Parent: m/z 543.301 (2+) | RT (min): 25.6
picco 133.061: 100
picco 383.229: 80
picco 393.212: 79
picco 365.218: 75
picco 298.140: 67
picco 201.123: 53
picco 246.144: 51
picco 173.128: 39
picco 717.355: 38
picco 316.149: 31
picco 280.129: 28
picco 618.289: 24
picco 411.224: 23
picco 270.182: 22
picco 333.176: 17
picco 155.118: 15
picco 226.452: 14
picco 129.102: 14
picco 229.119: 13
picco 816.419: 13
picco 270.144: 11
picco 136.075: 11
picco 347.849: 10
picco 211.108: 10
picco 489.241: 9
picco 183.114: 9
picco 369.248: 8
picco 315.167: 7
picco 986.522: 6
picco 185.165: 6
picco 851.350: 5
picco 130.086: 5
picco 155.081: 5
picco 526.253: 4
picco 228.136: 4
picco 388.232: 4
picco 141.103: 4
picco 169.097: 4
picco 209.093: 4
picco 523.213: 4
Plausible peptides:
  VGLVVEAGDAR (0.90)
Mods: none
Formula: C46H80N14O16
Intensity explained: 14%
Order not fixed by the main ion series: G2-L3, A7-R11
Marked peaks: [(129.102, "a2"), (270.182, "b3"), (369.248, "b4"), (489.241, "y5"), (618.289, "y6"), (717.355, "y7"), (816.419, "y8"), (986.522, "y10")]

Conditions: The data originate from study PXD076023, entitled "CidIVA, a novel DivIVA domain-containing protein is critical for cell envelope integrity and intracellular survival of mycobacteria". The study examines the function of DivIVA-domain proteins of Mycobacterium smegmatis, here the interaction partners of Msm5083 in lipid biogenesis. Anti-FLAG immunoprecipitates from a strain expressing 3XFLAG-tagged Msm5083 and from a control strain carrying the empty 3XFLAG vector, both grown 12 h, were compared in four biological replicates each. Experimental condition: organism: Mycobacterium smegmatis; material: cell lysate immunoprecipitate; treatment: anti-FLAG pull-down; time: 12 h growth. The protease here was trypsin. Instrument used: orbitrap. Fragmentation used: HCD.